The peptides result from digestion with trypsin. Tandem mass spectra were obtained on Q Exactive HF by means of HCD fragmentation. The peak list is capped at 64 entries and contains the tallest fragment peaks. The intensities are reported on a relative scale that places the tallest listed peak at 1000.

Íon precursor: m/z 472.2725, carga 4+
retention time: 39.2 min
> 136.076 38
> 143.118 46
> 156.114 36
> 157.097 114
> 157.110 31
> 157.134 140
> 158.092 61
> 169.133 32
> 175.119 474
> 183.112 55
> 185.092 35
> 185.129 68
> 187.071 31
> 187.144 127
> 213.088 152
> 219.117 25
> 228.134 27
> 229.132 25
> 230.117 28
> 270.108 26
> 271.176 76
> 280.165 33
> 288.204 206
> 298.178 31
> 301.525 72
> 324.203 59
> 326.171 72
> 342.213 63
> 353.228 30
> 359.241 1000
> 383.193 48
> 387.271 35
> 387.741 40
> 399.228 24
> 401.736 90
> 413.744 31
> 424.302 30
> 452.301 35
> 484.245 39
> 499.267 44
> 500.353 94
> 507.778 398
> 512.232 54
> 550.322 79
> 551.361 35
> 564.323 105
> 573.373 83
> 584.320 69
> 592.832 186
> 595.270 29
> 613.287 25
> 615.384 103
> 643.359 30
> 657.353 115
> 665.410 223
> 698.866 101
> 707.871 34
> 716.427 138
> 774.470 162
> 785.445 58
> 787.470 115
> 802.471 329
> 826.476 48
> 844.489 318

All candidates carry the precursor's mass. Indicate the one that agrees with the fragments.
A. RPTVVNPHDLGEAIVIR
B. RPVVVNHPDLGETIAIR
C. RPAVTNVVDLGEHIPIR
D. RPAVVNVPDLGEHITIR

Option B. b and y ions with a match: 4 for A, 15 for B, 2 for C and 2 for D.

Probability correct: 99%
Identified fragments: 157.11 -> y1-H2O; 157.13 -> internal IA-CO; 158.09 -> y1-NH3; 175.12 -> y1; 185.09 -> internal PD-CO; 185.13 -> internal IA; 187.07 -> internal GE; 213.09 -> internal PD; 271.18 -> y2-NH3; 288.20 -> y2; 324.20 -> b6-H2O^2; 326.17 -> internal PDL; 342.21 -> y3-NH3; 353.23 -> b3; 359.24 -> y3; 383.19 -> internal PDLG; 401.74 -> b7^2; 424.30 -> a4; 452.30 -> b4; 499.27 -> b9-NH3^2; 507.78 -> b9^2; 512.23 -> internal PDLGE; 551.36 -> b5; 564.32 -> b10^2; 573.37 -> y5; 584.32 -> b11-NH3^2; 592.83 -> b11^2; 613.29 -> internal PDLGET; 657.35 -> b12^2; 665.41 -> b6; 698.87 -> b13-H2O^2; 707.87 -> b13^2; 774.47 -> a7; 785.45 -> b7-NH3; 802.47 -> b7